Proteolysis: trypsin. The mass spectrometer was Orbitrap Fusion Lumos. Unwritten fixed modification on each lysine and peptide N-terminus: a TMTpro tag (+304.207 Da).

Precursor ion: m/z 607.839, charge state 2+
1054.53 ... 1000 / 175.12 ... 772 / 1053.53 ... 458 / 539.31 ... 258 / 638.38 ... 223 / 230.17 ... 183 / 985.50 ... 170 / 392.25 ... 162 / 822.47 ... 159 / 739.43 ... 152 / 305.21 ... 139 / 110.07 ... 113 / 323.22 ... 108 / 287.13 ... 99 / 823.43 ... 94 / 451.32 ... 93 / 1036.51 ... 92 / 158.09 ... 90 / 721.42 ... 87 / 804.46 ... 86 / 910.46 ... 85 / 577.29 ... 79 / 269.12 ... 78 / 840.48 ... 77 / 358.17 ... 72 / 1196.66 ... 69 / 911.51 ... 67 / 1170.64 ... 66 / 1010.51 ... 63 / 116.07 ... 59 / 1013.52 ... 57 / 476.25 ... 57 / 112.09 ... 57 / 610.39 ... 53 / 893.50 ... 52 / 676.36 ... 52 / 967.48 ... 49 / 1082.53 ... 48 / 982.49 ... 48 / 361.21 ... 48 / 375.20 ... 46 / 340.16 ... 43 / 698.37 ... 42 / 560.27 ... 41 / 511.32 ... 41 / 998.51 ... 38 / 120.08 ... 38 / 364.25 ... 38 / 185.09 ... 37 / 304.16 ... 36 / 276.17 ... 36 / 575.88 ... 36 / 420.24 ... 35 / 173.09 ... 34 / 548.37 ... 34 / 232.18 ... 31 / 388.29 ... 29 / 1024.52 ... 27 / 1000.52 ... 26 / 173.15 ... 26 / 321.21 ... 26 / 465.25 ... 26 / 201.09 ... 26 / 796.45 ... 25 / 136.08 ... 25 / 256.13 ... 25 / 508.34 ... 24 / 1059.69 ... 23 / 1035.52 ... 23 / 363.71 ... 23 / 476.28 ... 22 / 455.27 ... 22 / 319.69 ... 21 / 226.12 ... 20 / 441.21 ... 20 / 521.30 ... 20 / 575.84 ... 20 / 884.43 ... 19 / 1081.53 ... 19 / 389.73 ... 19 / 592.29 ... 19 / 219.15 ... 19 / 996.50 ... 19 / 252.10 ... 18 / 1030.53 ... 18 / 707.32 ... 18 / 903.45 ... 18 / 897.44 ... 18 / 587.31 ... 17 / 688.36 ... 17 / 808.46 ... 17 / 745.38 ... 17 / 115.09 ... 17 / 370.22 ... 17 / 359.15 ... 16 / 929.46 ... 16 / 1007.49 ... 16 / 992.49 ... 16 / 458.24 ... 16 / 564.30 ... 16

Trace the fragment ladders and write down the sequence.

The precursor ion (m/z 607.839, charge 2+) has a neutral mass of 1213.663 Da.

Series: y; read from: C-terminus; start: water plus a proton (19.018):
y1 175.12: +156.10 = R
y2 304.16: +129.04 = E
y3 375.20: +71.04 = A
y4 476.25: +101.05 = T
y5 577.29: +101.04 = T
y6 676.36: +99.07 = V
y7 823.43: +147.07 = F
Beyond the last y ion, up to the whole peptide (MH+): 391.24 = S with the terminal +304.21

The b ladder begins at 1.007 (a proton) and is read from the N-terminus:
b1 392.25: +391.24 = S with the terminal +304.21
b2 539.31: +147.06 = F
b3 638.38: +99.07 = V
b4 739.43: +101.05 = T
b5 840.48: +101.05 = T
b6 911.51: +71.03 = A
From: last b ion; to: whole peptide (MH+ - H2O); difference: 285.15 = a gap (could be E + R, or V + W, in either order)

It matches SFVTTAER, which is 1213.663 Da by calculation.

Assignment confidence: 99%
Peak identities: 175.12 y1, 304.16 y2, 375.20 y3, 476.25 y4, 577.29 y5, 676.36 y6, 823.43 y7, 392.25 b1, 539.31 b2, 638.38 b3, 739.43 b4, 840.48 b5, 911.51 b6, 158.09 y1-NH3, 287.13 y2-NH3, 358.17 y3-NH3, 458.24 y4-H2O, 560.27 y5-NH3, 521.30 b2-H2O, 721.42 b4-H2O, 822.47 b5-H2O, 893.50 b6-H2O, 364.25 a1, 511.32 a2, 610.39 a3, 112.09 imm. R-NH3, 120.08 imm. F, 305.21 intact tag